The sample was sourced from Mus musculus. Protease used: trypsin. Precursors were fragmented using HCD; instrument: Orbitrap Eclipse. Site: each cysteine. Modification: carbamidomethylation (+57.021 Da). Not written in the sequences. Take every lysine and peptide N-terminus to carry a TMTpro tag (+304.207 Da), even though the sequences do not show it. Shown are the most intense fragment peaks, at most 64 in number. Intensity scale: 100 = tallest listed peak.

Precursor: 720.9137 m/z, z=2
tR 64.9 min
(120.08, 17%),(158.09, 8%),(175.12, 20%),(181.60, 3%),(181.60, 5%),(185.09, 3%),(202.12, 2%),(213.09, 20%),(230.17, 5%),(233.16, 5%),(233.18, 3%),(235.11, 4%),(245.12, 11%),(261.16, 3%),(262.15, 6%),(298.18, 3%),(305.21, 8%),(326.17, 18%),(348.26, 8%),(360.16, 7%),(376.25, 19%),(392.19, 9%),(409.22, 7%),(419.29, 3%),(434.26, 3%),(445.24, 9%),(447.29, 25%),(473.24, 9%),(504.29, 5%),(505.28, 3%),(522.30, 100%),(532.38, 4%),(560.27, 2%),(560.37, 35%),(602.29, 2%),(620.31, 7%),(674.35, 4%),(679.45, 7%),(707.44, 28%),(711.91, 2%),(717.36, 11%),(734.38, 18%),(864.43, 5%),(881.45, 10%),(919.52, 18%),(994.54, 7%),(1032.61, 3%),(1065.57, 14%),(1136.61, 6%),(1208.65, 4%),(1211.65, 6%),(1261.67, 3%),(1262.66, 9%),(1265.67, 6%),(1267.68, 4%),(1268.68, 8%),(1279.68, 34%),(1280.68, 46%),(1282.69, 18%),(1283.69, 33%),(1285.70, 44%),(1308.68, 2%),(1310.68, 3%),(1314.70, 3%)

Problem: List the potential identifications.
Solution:
- AALFPDLFSR (99%)

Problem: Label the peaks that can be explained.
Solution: 120.08 = imm(F) | 158.09 = y1-NH3 | 175.12 = y1 | 185.09 = internal PD-CO | 213.09 = internal PD | 233.16 = internal LF-CO | 235.11 = internal FS | 245.12 = y2-NH3 | 261.16 = internal LF | 262.15 = y2 | 305.21 = tag ion | 326.17 = internal PDL | 348.26 = a1 | 360.16 = internal FPD | 376.25 = b1 | 392.19 = y3-NH3 | 409.22 = y3 | 419.29 = a2 | 447.29 = b2 | 473.24 = internal LFPD | 504.29 = y4-H2O | 505.28 = y4-NH3 | 522.30 = y4 | 532.38 = a3 | 560.27 = internal PDLFS | 560.37 = b3 | 620.31 = y5-NH3 | 679.45 = a4 | 707.44 = b4 | 711.91 = precursor-H2O^2+ | 717.36 = y6-NH3 | 734.38 = y6 | 864.43 = y7-NH3 | 881.45 = y7 | 919.52 = b6 | 994.54 = y8 | 1032.61 = b7 | 1065.57 = y9